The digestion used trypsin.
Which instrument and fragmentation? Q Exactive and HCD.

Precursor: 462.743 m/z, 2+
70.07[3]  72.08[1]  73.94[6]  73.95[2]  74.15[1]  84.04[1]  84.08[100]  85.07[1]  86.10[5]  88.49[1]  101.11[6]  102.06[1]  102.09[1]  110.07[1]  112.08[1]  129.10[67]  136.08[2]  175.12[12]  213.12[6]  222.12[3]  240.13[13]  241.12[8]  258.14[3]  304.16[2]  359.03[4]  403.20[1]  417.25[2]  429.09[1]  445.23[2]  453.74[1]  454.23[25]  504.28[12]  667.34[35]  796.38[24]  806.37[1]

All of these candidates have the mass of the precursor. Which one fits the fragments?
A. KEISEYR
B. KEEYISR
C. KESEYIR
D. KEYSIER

D

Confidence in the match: 99%
Ions assigned:
84.04: Imm-E-H2O
84.08: Imm-K-NH3
86.10: Imm-L/I
101.11: a1
102.06: Imm-E
136.08: Imm-Y
175.12: y1
240.13: b2-H2O
241.12: b2-NH3
258.14: b2
304.16: y2
403.20: b3-H2O
417.25: y3
453.74: precursor-H2O++
454.23: precursor-NH3++
504.28: y4
667.34: y5
796.38: y6